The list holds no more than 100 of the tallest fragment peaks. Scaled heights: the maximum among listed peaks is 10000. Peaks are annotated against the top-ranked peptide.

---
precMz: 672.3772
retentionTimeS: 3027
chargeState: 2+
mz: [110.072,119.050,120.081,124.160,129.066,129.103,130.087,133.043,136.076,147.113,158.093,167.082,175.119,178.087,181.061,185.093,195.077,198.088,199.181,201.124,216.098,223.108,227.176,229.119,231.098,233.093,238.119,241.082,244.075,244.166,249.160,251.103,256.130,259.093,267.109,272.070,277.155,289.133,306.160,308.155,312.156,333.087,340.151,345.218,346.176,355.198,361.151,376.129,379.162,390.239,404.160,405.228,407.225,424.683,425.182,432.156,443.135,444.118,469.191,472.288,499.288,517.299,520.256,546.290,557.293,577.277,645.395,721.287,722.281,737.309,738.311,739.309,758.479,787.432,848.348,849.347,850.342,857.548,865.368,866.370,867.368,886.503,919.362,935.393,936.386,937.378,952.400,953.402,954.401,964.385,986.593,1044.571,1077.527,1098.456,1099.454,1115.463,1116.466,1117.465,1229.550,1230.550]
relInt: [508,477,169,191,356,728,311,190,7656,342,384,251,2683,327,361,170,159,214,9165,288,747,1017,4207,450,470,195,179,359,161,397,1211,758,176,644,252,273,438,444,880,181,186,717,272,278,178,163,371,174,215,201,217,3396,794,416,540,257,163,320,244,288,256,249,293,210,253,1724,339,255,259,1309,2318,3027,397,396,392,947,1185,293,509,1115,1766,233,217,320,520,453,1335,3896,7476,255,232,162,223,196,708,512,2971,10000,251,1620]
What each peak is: y1 +K (147.113), y4 +EQI (517.299), y5 +K (645.395), y6 +L (758.479), y7 +V (857.548), y8 +E (986.593), b2 +EE (259.093), y1-H2O (129.103), y1-NH3 (130.087), y4-H2O (499.288), b2-H2O (241.082), b3-H2O (340.151), b4-H2O (469.191), b7-H2O++ (405.228), a2 (231.098)
Peptide: EEVEVLKEQIK
Probability correct: 0.90
Mods: none; Chemical formula: C59H102N14O21; Monoisotopic mass: 1342.7344 Da; Mass error: +4.1 ppm; Cleavages seen: 7 of 10; Residues the ladder does not order: E8-I10
Another precursor seems to contribute: ILYSQC[Carbamidomethyl]GDVMR [z=2] - y1 (175.119), b2 (227.176), y2 (306.160), b3 (390.239), y4 (520.256), y5 (577.277), y6 (737.309), y7 (865.368), y8 (952.400), y9 (1115.463)

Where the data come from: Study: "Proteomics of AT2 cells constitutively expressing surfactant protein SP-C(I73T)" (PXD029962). The origin of the sample is Mus musculus. The sample: strain: C57BL/6J; material: isolated lung alveolar type 2 cells; genotype: wild type (WT/CreERT). Digestion protease: trypsin. The mass spectrometer used was Q Exactive HF, with HCD as the fragmentation method.